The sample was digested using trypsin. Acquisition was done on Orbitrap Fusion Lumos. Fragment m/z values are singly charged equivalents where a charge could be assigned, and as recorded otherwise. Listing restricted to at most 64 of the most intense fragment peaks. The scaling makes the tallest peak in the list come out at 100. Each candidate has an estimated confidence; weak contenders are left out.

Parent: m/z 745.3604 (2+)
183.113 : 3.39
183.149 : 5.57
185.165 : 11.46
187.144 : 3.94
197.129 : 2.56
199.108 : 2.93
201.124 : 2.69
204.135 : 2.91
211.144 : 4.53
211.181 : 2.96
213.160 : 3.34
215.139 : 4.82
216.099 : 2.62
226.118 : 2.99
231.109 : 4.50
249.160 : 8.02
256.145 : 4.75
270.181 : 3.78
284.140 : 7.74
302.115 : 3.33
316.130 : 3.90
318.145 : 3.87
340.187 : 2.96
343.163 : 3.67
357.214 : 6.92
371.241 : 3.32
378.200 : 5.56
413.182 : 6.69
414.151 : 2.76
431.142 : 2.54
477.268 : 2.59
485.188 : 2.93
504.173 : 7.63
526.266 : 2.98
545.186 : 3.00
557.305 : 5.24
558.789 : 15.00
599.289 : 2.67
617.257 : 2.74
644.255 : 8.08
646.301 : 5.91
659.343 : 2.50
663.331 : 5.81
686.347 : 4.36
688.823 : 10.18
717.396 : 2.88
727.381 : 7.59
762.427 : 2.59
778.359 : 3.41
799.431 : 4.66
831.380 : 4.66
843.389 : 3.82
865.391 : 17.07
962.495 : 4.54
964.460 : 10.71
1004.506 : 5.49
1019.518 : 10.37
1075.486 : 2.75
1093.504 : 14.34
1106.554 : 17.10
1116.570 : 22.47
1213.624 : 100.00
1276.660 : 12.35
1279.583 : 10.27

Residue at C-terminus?
Lysine, written K.

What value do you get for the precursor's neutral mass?
Neutral mass = 2 × (m/z − 1.00728) = 1488.706 Da.

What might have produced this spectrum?
LPWEVSDGEVSSGK
Probability: 99%
Other candidates: none found

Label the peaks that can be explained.
183.149 a2
204.135 y2
211.144 b2
378.200 y4
413.182 int. PWE
477.268 y5
526.266 b4
646.301 y7-NH3
663.331 y7
688.823 y13²⁺
778.359 y8
865.391 y9
964.460 y10
1075.486 y11-H2O
1093.504 y11
1279.583 y12

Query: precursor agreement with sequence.
m/z calculated: 745.3621. Resulting error: -2.3 ppm.